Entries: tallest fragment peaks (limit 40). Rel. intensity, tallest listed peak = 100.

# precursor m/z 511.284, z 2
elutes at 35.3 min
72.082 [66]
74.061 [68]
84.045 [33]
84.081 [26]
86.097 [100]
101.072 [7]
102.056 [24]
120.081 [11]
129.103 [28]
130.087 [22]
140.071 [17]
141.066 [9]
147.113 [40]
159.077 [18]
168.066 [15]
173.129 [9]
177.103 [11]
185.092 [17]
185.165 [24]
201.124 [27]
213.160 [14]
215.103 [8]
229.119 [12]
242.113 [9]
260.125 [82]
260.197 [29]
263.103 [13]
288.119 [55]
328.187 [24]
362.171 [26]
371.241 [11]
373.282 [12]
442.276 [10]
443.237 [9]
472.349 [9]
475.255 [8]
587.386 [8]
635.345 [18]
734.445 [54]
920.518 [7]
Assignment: [+57.0215]-TEFDVILK
Estimated probability: 55%
Also possible: TE[+57.0215]FDVILK, probability 30%
Marked peaks (best match):
- 147.113: y1
- 260.197: y2
- 373.282: y3
- 472.349: y4
- 734.445: y6
- 159.077: b1
- 288.119: b2
- 129.103: y1-H2O
- 130.087: y1-NH3
- 260.125: a2
- 185.165: int VI-CO
- 213.160: int VI
- 215.103: int DV
- 263.103: int FD
- 328.187: int DVI
- 362.171: int FDV
- 475.255: int FDVI
- 72.082: V immonium
- 74.061: T immonium
- 84.045: E-H2O immonium
- 84.081: K-NH3 immonium
- 86.097: L/I immonium
- 102.056: E immonium
- 120.081: F immonium

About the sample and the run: Sample details: method: data-dependent acquisition. The enzyme used for digestion was trypsin. Tandem mass spectra were obtained by HCD.